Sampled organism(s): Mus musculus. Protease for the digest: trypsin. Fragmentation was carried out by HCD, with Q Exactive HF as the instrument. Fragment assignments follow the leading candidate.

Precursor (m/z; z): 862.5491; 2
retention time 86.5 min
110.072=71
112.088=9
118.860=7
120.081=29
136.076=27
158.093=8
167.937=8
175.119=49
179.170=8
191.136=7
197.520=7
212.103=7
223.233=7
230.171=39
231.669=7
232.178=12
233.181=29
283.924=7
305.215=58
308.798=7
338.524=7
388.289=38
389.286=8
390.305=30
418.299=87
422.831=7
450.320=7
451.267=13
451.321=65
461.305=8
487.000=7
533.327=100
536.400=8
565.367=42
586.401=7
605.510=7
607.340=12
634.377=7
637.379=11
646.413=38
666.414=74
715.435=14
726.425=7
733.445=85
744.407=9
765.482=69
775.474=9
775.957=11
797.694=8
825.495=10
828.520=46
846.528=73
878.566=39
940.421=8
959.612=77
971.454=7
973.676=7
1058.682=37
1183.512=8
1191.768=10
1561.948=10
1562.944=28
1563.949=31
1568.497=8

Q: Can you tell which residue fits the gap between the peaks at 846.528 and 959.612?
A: With a residue mass of 113.084, leucine or isoleucine (L/I) matches the gap of 113.084.

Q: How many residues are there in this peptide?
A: The peptide has 10 residues.

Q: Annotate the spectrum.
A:
451.321 y1 +K[TMTpro]
565.367 y2 +N
666.414 y3 +T
765.482 y4 +V
878.566 y5 +I
1191.768 y8 +LSI
418.299 b1 +[TMTpro]-L
533.327 b2 +D
646.413 b3 +L
733.445 b4 +S
846.528 b5 +I
959.612 b6 +I
1058.682 b7 +V
715.435 b4-H2O
828.520 b5-H2O
390.305 a1
305.215 intact tag

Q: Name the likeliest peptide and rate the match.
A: [TMTpro]-LDLSIIVTNK[TMTpro]
ID confidence: near certain, 99%

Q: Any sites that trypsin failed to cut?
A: No missed sites.

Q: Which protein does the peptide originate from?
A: Desmoglein-2 (Dsg2, O55111), residues 353 to 362.